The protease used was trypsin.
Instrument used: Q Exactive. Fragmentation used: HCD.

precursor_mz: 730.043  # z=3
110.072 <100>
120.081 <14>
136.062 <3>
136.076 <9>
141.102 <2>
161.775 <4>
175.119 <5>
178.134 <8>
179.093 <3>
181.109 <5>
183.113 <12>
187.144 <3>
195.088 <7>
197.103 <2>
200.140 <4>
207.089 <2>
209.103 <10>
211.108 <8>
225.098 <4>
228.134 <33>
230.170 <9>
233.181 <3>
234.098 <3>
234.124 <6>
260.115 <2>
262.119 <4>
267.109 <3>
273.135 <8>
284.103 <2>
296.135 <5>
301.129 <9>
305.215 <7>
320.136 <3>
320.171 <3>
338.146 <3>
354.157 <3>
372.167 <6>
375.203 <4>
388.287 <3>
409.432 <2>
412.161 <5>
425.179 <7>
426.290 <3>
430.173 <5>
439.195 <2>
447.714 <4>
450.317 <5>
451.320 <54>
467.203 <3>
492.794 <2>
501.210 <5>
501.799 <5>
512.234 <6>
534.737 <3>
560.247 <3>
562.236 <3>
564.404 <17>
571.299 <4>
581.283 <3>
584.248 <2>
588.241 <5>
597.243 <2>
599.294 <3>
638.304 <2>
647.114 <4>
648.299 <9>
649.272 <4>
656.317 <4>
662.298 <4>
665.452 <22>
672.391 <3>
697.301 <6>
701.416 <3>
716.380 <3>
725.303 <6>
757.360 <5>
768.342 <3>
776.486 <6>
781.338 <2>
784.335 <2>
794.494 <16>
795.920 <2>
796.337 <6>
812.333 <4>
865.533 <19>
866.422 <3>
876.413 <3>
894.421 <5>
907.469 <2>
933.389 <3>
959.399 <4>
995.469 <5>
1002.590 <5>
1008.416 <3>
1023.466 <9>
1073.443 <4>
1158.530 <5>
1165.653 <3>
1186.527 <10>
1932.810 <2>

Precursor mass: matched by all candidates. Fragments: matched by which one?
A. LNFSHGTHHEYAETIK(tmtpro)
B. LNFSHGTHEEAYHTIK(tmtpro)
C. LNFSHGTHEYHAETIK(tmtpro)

C (LNFSHGTHEYHAETIK(tmtpro)).

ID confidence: confident
Peak assignments: 110.072: immonium H | 120.081: immonium F | 136.076: immonium Y | 181.109: internal HA-CO | 195.088: internal HG | 197.103: internal SH-CO | 200.140: a2 | 207.089: internal SH-H2O | 209.103: internal HA | 211.108: b2-NH3 | 225.098: internal SH | 228.134: b2 | 234.124: internal NF-CO | 262.119: internal NF | 267.109: internal HE | 273.135: internal YH-CO | 296.135: internal HGT | 301.129: internal YH | 305.215: cleaved tag | 320.136: internal HAE-H2O | 338.146: internal HAE | 354.157: internal FSH-H2O | 372.167: internal FSH | 375.203: b3 | 412.161: internal HEY-H2O | 425.179: internal GTHE | 430.173: internal HEY | 439.195: internal HAET | 447.714: b8++ | 451.320: y1 | 492.794: y6-H2O++ | 501.210: internal EYHA | 501.799: y6++ | 512.234: b9++ | 564.404: y2 | 571.299: a5 | 581.283: b5-H2O | 599.294: b5 | 638.304: b6-H2O | 656.317: b6 | 662.298: b11++ | 665.452: y3 | 716.380: y9++ | 757.360: b7 | 776.486: y4-H2O | 794.494: y4 | 865.533: y5 | 866.422: a8 | 876.413: b8-H2O | 894.421: b8 | 907.469: y13++ | 995.469: a9 | 1002.590: y6 | 1023.466: b9 | 1158.530: a10 | 1165.653: y7 | 1186.527: b10